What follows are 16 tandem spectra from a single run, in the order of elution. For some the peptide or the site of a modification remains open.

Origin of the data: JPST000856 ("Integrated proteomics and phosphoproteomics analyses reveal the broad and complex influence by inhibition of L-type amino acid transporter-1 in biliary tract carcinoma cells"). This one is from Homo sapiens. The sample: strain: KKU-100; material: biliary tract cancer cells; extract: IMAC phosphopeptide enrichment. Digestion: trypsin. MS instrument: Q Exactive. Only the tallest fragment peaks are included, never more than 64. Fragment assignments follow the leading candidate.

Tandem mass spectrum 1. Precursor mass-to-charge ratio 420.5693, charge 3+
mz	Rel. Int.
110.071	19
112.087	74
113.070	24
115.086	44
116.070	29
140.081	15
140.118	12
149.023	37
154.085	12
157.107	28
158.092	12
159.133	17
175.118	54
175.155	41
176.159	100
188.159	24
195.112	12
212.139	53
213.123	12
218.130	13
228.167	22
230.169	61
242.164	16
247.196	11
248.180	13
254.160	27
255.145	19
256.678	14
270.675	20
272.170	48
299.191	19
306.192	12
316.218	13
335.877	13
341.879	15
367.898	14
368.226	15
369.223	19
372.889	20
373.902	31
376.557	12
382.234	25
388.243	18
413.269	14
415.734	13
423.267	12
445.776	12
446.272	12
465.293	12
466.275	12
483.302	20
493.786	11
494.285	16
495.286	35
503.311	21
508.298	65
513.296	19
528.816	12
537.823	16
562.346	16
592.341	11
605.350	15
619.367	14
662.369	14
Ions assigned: nothing assigned
Proposed peptide: no reliable match

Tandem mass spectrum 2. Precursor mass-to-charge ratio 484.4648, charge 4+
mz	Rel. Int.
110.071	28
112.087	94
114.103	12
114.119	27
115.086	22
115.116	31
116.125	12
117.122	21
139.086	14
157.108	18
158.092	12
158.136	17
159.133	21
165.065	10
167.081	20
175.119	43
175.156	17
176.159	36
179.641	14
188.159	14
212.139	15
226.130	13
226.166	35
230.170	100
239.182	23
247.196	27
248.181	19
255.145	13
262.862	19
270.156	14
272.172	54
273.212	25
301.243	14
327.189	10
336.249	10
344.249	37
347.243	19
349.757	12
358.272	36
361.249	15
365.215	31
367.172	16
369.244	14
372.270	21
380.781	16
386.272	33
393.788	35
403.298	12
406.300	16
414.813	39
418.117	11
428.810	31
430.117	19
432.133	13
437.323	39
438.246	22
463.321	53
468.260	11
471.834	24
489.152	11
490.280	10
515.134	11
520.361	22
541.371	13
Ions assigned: nothing assigned
Proposed peptide: unidentified

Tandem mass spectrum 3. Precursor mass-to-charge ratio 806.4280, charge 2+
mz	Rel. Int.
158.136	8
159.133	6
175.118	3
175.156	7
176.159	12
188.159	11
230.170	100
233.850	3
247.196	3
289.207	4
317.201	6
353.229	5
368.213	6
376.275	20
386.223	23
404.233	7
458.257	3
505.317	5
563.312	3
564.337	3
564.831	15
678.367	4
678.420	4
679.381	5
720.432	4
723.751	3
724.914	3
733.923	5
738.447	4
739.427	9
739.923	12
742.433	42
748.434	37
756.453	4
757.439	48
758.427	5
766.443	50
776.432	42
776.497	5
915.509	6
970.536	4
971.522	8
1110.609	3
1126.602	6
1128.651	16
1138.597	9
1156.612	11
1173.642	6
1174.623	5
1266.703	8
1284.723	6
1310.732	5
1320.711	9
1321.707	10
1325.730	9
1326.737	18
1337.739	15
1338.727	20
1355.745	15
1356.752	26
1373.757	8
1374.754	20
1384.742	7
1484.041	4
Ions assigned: 230.17 (whole tag) | 757.44 (prec-H3PO4 2+) | 776.43 (y5) | 386.22 (b2-H3PO4) | 376.28 (y1) | 1128.65 (y8) | 564.83 (y8 2+) | 1138.60 (b9-H3PO4) | 317.20 (b1) | 915.51 (y6-NH3) | 758.43 (y5-H2O) | 679.38 (y4) | 505.32 (y2) | 353.23 (int(PVR)) | 289.21 (a1) | 738.45 (b5-H3PO4) | 458.26 (y6-NH3 2+)
Proposed peptide: [+229.1629]-SS[+79.9663]PVRPSSEK[+229.1629]
Probability: 99%
Runners-up: none in contention
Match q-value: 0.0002
Taxon: Homo sapiens

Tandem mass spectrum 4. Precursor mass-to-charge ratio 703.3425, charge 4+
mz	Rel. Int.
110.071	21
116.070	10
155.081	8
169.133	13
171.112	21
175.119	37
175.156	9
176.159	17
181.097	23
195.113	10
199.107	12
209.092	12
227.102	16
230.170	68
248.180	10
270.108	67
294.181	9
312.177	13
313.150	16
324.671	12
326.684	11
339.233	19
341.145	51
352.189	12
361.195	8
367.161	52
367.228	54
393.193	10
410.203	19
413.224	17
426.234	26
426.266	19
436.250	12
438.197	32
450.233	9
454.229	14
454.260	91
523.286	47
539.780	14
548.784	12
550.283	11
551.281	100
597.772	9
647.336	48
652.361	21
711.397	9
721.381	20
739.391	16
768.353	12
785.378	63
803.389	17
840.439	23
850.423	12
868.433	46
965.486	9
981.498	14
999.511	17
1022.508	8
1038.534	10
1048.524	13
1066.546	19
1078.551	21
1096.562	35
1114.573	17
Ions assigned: 551.28 (int(PPGDAL)) | 454.26 (b2) | 230.17 (whole tag) | 270.11 (int(PGD)) | 367.23 (b1) | 367.16 (int(PPGD)) | 341.15 (int(PGDA)) | 647.34 (y5) | 868.43 (b6) | 175.12 (y1) | 1096.56 (y10-H3PO4) | 438.20 (int(PPGDA)) | 181.10 (int(PT-H2O)) | 840.44 (a6) | 171.11 (int(PT-CO)) | 110.07 (Imm-H) | 652.36 (b4) | 721.38 (b5-H2O) | 339.23 (a1) | 426.27 (a2) | 413.22 (y3) | 999.51 (y9-H3PO4) | 803.39 (y7-H3PO4) | 227.10 (int(EP)) | 739.39 (b5) | 454.23 (int(PGDAL)) | 1048.52 (b8-H2O) | 312.18 (y2) | 850.42 (b6-H2O) | 199.11 (int(PT)) | 436.25 (b2-H2O) | 548.78 (y10-H3PO4 2+) | 209.09 (int(EP-H2O)) | 550.28 (y4) | 326.68 (b4 2+) | 195.11 (int(PP)) | 597.77 (y10 2+) | 450.23 (int(PTPPG)) | 294.18 (int(PPV)) | 965.49 (b7) | 711.40 (a5) | 361.20 (b5-H2O 2+) | 155.08 (int(PG))
Proposed peptide: [+229.1629]-HSPTSEPTPPGDALPPVSS[+79.9663]PHTHR
Probability: 85%
Runners-up: [+229.1629]-HSPTSEPTPPGDALPPVS[+79.9663]SPHTHR (prob. 15%)
Taxon: Homo sapiens

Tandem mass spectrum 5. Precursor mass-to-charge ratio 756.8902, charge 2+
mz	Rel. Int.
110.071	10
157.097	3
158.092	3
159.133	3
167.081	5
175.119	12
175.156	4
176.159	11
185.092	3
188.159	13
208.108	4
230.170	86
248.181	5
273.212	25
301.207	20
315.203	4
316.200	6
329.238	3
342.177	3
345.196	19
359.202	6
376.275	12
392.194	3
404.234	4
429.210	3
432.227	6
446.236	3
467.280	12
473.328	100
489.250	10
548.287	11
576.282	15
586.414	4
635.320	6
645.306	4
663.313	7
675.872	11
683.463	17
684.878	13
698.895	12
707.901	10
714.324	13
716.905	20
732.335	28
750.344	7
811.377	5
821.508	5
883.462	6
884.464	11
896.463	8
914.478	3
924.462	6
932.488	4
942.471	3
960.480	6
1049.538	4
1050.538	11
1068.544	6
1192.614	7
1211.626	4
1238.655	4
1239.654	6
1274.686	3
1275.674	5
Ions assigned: 473.33 (y2) | 230.17 (whole tag) | 732.34 (b6-H3PO4) | 345.20 (b1) | 683.46 (y4) | 576.28 (b4) | 376.28 (y1) | 548.29 (a4) | 489.25 (b3) | 707.90 (prec-H3PO4 2+) | 663.31 (b5) | 432.23 (b2) | 635.32 (a5) | 645.31 (b5-H2O) | 586.41 (y3) | 404.23 (a2) | 942.47 (b8-H3PO4)
Proposed peptide: [+229.1629]-DSGSSS[+79.9663]PLPK[+229.1629]
Probability: 98%
Runners-up: none in contention
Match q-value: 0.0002
Taxon: Homo sapiens

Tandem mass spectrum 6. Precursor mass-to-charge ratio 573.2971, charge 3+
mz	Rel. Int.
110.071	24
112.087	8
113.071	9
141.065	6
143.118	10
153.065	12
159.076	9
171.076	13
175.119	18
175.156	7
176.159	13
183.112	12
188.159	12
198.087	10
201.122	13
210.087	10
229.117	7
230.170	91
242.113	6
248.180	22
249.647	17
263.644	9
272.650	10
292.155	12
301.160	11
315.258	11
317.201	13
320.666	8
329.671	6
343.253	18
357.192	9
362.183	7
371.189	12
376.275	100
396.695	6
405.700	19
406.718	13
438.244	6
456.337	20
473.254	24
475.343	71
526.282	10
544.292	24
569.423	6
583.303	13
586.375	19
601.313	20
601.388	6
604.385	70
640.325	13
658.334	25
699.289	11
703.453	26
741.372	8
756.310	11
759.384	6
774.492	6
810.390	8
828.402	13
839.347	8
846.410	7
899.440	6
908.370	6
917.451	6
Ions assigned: 376.28 (y1) | 230.17 (whole tag) | 475.34 (y2) | 604.39 (y3) | 703.45 (y4) | 658.33 (b6-H3PO4) | 473.25 (b3-H3PO4) | 544.29 (b4-H3PO4) | 601.31 (b5-H3PO4) | 586.38 (y3-H2O) | 201.12 (int(VE-CO)) | 317.20 (b1) | 756.31 (b6) | 699.29 (b5) | 159.08 (int(GT)) | 839.35 (b7-H2O) | 846.41 (b8-H3PO4) | 229.12 (int(VE)) | 917.45 (b9-H3PO4) | 774.49 (y5) | 141.07 (int(GT-H2O)) | 759.38 (b7-H3PO4)
Proposed peptide: [+229.1629]-SSS[+79.9663]AGGTSAVEVK[+229.1629]
Probability: 55%
Runners-up: [+229.1629]-SS[+79.9663]SAGGTSAVEVK[+229.1629] (prob. 40%)
Taxon: Homo sapiens

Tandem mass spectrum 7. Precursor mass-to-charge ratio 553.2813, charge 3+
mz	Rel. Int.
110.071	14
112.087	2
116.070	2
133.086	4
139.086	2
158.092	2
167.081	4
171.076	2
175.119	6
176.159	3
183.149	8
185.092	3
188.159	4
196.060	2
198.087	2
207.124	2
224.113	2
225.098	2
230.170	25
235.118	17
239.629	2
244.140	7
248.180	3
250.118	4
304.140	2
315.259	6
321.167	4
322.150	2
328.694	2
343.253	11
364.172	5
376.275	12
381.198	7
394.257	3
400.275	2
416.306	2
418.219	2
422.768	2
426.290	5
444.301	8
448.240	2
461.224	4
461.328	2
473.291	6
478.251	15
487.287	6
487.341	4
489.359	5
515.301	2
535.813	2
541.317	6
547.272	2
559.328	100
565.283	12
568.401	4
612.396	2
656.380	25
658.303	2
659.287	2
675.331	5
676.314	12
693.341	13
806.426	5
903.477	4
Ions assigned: nothing assigned
Proposed peptide: unidentified

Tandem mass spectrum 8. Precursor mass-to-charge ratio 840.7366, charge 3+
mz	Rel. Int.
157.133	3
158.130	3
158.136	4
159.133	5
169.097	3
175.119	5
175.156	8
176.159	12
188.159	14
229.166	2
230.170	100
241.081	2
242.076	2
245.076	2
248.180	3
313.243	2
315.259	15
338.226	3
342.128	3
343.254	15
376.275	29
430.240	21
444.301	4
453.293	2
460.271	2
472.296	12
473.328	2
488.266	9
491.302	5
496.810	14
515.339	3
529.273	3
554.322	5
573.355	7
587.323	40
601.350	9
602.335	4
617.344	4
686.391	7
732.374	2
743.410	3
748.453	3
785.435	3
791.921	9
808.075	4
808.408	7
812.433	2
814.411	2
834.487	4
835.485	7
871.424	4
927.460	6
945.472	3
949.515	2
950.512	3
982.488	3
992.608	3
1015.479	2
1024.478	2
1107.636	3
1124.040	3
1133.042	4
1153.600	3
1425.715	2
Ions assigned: nothing assigned
Proposed peptide: unknown

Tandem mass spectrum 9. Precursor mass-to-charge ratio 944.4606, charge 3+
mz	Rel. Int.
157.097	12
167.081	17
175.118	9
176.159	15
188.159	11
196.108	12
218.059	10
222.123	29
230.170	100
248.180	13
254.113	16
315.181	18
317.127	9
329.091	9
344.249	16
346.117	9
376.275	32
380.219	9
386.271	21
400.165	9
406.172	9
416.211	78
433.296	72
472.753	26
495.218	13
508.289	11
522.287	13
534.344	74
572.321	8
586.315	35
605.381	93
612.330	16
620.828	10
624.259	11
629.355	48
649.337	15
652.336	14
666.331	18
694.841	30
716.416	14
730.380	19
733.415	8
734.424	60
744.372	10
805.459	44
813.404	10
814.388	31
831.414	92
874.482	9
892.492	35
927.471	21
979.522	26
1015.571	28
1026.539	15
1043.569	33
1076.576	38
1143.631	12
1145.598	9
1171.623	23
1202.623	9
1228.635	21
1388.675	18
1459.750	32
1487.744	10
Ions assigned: 230.17 (whole tag) | 605.38 (y4) | 831.41 (b5) | 416.21 (b5 2+) | 534.34 (y3) | 433.30 (y2) | 734.42 (y5) | 629.36 (b3) | 805.46 (y6) | 1076.58 (y9) | 892.49 (y7) | 586.32 (b8 2+) | 1043.57 (b7) | 376.28 (y1) | 1459.75 (a11) | 814.39 (b5-NH3) | 694.84 (b10 2+) | 1015.57 (a7) | 979.52 (y8) | 472.75 (b6 2+) | 1171.62 (b8) | 386.27 (b1) | 927.47 (b6-NH3) | 666.33 (b9 2+) | 315.18 (b3 2+) | 1388.68 (b10) | 612.33 (b3-NH3) | 1026.54 (b7-NH3) | 716.42 (y5-H2O) | 522.29 (b7 2+) | 157.10 (int(GV)) | 1143.63 (a8) | 744.37 (b11 2+) | 1487.74 (b11) | 813.40 (b5-H2O) | 218.06 (int(C[+57.0215]G)) | 1145.60 (y10-H3PO4) | 346.12 (int(QC[+57.0215]G)) | 874.48 (y7-H2O) | 317.13 (int(C[+57.0215]GV))
Proposed peptide: [+229.1629]-RQDSDLVQC[+57.0215]GVTS[+79.9663]PSSAEATGK[+229.1629]
Probability: 95%
Runners-up: none in contention
Taxon: Homo sapiens

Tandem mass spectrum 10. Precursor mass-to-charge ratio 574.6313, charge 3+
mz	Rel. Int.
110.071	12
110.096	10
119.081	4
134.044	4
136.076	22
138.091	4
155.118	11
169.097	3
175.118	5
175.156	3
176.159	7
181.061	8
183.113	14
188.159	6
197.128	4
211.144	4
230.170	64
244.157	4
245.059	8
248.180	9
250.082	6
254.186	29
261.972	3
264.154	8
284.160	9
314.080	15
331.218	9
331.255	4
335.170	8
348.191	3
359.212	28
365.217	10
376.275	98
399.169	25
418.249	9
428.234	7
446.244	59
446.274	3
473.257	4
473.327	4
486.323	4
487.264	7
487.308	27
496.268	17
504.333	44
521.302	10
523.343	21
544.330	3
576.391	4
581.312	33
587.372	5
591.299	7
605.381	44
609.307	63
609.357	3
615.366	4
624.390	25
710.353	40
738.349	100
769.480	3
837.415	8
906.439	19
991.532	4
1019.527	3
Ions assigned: 738.35 (b4) | 376.28 (y1) | 230.17 (whole tag) | 609.31 (b3) | 446.24 (b2) | 605.38 (y3) | 504.33 (y2) | 710.35 (a4) | 581.31 (a3) | 359.21 (b1) | 487.31 (y2-NH3) | 136.08 (Imm-Y) | 906.44 (b6-H3PO4) | 331.22 (a1) | 418.25 (a2) | 837.42 (b5) | 591.30 (b3-H2O) | 428.23 (b2-H2O) | 587.37 (y3-H2O) | 244.16 (y2-NH3 2+) | 486.32 (y2-H2O) | 1019.53 (b7-H3PO4)
Proposed peptide: [+229.1629]-ESYEVS[+79.9663]LTQK[+229.1629]
Probability: 99%
Runners-up: none in contention
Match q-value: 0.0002
Taxon: Homo sapiens

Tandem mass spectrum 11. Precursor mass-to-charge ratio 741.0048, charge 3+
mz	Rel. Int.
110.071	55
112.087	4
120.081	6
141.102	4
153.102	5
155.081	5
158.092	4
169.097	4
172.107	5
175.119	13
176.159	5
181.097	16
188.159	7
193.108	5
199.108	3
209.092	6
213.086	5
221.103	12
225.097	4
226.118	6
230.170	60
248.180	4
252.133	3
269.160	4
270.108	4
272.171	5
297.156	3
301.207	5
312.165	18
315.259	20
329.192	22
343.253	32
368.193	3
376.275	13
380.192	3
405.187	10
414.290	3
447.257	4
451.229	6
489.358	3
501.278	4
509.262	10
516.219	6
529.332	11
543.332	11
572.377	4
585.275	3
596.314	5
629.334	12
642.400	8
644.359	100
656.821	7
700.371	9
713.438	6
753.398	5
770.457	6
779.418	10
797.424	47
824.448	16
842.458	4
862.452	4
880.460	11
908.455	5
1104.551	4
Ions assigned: 644.36 (b3) | 230.17 (whole tag) | 110.07 (Imm-H) | 797.42 (y9) | 343.25 (b1) | 329.19 (y3) | 315.26 (a1) | 312.17 (y3-NH3) | 181.10 (int(TP-H2O)) | 824.45 (b5-H3PO4) | 175.12 (y1) | 629.33 (y7) | 529.33 (b2) | 880.46 (y10-H3PO4) | 779.42 (y9-H2O) | 509.26 (y11-H3PO4 2+) | 700.37 (y8) | 226.12 (int(PAG)) | 155.08 (int(PG)) | 213.09 (int(DP)) | 1104.55 (y12-H3PO4) | 158.09 (y1-NH3) | 225.10 (int(SH)) | 169.10 (int(PA)) | 501.28 (y5) | 112.09 (Imm-R-NH3) | 141.10 (int(PA-CO)) | 368.19 (int(PAGAA)) | 297.16 (int(PAGA)) | 199.11 (int(TP))
Proposed peptide: [+229.1629]-IWDPT[+79.9663]PSHT[+79.9663]PAGAATPGR
Probability: 70%
Runners-up: [+229.1629]-IWDPTPS[+79.9663]HT[+79.9663]PAGAATPGR (prob. 30%)
Taxon: Homo sapiens

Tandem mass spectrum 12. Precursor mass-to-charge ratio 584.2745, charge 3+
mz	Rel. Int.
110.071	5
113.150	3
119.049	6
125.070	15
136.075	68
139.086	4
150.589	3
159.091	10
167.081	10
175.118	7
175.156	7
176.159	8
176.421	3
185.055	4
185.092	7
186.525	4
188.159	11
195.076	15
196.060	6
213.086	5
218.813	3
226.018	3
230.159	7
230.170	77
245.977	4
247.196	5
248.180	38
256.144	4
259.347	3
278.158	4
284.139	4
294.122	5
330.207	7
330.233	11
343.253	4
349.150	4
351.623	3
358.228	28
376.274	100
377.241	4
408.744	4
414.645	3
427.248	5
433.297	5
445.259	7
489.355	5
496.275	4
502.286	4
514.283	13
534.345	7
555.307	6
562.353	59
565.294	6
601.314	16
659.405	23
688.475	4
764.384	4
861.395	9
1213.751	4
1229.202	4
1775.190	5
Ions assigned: 376.27 (y1) | 230.17 (whole tag) | 136.08 (Imm-Y) | 562.35 (y2) | 358.23 (b1) | 659.41 (y3) | 601.31 (b4-H3PO4) | 514.28 (b3-H3PO4) | 330.23 (a1) | 159.09 (Imm-W) | 445.26 (b2) | 185.09 (int(DP-CO)) | 330.21 (y3 2+) | 427.25 (b2-H2O) | 213.09 (int(DP)) | 284.14 (int(PW)) | 256.14 (int(PW-CO))
Proposed peptide: [+229.1629]-QSS[+79.9663]SYDDPWK[+229.1629]
Probability: 70%
Runners-up: [+229.1629]-QSSS[+79.9663]YDDPWK[+229.1629] (prob. 20%); [+229.1629]-QSSSY[+79.9663]DDPWK[+229.1629] (prob. 5%)
Taxon: Homo sapiens

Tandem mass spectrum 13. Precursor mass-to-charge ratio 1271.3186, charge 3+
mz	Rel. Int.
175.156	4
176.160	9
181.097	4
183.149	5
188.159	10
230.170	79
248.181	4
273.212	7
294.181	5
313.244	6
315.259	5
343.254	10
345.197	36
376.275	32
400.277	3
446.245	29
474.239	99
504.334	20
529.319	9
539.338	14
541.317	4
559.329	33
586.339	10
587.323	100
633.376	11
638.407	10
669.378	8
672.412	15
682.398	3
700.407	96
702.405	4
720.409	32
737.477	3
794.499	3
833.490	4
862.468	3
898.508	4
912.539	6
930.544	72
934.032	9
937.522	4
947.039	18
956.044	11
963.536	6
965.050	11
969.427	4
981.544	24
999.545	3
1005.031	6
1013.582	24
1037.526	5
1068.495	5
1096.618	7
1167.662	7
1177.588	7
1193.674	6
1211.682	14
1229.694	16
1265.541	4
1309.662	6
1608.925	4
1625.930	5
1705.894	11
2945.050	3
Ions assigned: nothing assigned
Proposed peptide: not identified

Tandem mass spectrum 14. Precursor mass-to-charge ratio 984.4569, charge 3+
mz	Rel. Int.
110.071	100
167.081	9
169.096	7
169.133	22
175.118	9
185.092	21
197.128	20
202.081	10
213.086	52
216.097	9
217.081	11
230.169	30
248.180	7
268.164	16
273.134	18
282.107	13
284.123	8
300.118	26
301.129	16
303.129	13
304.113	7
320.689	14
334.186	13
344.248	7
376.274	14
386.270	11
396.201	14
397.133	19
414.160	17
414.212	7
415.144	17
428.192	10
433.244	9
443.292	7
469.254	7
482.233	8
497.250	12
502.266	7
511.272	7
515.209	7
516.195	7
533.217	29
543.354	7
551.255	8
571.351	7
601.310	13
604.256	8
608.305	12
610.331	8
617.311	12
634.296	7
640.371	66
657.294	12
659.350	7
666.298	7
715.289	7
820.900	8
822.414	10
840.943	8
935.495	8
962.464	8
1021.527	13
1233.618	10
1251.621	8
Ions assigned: 110.07 (Imm-H) | 640.37 (b4-H3PO4) | 230.17 (whole tag) | 533.22 (y5) | 300.12 (int(PDS)) | 414.16 (int(PDSN)) | 268.16 (int(PVA)) | 320.69 (b4-H3PO4 2+) | 334.19 (int(PVH)) | 282.11 (int(PDS-H2O)) | 303.13 (y3-H2O) | 497.25 (int(PVHY)) | 217.08 (y2-NH3) | 386.27 (b1) | 433.24 (b6-H3PO4 2+) | 216.10 (y2-H2O) | 284.12 (int(APD)) | 610.33 (int(PVHYI)) | 604.26 (y6) | 482.23 (b6 2+) | 820.90 (b13-H3PO4 2+) | 304.11 (y3-NH3) | 659.35 (int(PDLPVH)) | 715.29 (b10 2+) | 516.20 (y5-NH3) | 443.29 (b2) | 543.35 (a3) | 515.21 (y5-H2O) | 571.35 (b3) | 414.21 (int(HYI)) | 666.30 (b10-H3PO4 2+)
Proposed peptide: [+229.1629]-RGQS[+79.9663]PQSS[+79.9663]PDLPVHYIPVAPDSNT
Probability: 65%
Runners-up: [+229.1629]-RGQS[+79.9663]PQS[+79.9663]SPDLPVHYIPVAPDSNT (prob. 20%)
Taxon: Homo sapiens

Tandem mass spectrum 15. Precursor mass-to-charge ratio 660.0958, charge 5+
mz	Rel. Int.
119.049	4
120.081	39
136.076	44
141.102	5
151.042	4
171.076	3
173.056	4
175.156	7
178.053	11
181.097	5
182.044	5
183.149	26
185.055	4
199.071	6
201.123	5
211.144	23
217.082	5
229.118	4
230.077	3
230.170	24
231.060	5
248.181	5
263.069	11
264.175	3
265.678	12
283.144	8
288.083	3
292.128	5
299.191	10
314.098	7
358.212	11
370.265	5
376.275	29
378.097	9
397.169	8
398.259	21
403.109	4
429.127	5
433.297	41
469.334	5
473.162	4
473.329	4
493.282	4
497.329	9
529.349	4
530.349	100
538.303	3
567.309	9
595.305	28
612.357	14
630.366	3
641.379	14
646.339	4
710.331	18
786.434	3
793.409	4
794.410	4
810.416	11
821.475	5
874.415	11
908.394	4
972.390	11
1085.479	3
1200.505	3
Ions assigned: 530.35 (y3) | 136.08 (Imm-Y) | 433.30 (y2) | 120.08 (Imm-F) | 376.28 (y1) | 595.31 (b3) | 183.15 (int(PL-CO)) | 230.17 (whole tag) | 211.14 (int(PL)) | 398.26 (b2-H3PO4) | 710.33 (b4) | 612.36 (b4-H3PO4) | 641.38 (y4-NH3) | 265.68 (y3 2+) | 972.39 (b6) | 263.07 (int(DM[+15.9949])) | 358.21 (int(PLF)) | 874.42 (b6-H3PO4) | 497.33 (b3-H3PO4) | 567.31 (a3) | 378.10 (int(DM[+15.9949]D)) | 397.17 (b1) | 199.07 (int(DT-H2O)) | 821.48 (y5) | 217.08 (int(DT)) | 201.12 (int(DL-CO)) | 231.06 (int(DD)) | 292.13 (int(YQ)) | 908.39 (b6-CH4SO) | 403.11 (int(DDGD)) | 173.06 (int(DG)) | 229.12 (int(DL)) | 230.08 (int(DN)) | 1085.48 (b7) | 1200.51 (b8) | 288.08 (int(DDG))
Proposed peptide: [+229.1629]-S[+79.9663]VVDM[+15.9949]DLDDTDDGDDNAPLFYQPGK[+229.1629]
Probability: 90%
Runners-up: none in contention
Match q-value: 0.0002
Taxon: Homo sapiens

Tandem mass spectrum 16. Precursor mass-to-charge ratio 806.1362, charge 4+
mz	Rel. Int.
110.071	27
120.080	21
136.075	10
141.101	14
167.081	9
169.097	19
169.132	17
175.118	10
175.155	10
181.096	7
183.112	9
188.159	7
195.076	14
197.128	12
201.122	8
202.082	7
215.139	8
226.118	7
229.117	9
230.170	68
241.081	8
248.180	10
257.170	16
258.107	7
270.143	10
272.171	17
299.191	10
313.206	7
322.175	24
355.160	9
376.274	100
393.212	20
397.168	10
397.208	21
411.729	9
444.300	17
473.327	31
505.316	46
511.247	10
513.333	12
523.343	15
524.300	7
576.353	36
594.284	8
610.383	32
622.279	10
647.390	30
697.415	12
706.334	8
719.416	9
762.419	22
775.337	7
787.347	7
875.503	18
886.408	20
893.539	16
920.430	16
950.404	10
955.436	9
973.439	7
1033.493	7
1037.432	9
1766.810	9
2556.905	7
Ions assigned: 376.27 (y1) | 230.17 (whole tag) | 505.32 (y2) | 576.35 (y3) | 647.39 (y4) | 762.42 (y5) | 886.41 (b6-CH4SO) | 875.50 (y6) | 950.40 (b6) | 1037.43 (b7) | 706.33 (b4) | 973.44 (b7-CH4SO) | 258.11 (int(DAA))
Proposed peptide: [+229.1629]-M[+15.9949]TNNEDSLS[+79.9663]PTSSTLSNLELDAAEK[+229.1629]
Probability: 55%
Runners-up: [+229.1629]-M[+15.9949]TNNEDSLSPTSSTLS[+79.9663]NLELDAAEK[+229.1629] (prob. 5%); [+229.1629]-M[+15.9949]TNNEDSLSPTS[+79.9663]STLSNLELDAAEK[+229.1629] (prob. 5%); [+229.1629]-M[+15.9949]TNNEDSLSPTSS[+79.9663]TLSNLELDAAEK[+229.1629] (prob. 5%)